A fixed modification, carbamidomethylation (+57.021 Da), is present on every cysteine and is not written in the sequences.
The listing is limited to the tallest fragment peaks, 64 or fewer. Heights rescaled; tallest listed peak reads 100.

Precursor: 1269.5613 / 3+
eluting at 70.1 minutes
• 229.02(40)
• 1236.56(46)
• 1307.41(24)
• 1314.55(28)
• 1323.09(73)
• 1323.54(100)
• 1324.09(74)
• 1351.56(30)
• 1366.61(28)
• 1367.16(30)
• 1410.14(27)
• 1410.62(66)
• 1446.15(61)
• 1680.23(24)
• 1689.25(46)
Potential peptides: unidentified
Neutral mass: 3805.662 Da

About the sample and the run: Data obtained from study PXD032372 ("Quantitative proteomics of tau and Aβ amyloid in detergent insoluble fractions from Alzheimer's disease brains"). Sample from Homo sapiens. Sample details: material: frontal cortex; clinical group: Alzheimer's disease. Proteolysis: trypsin. Spectra were acquired by HCD fragmentation; the instrument was Orbitrap Eclipse.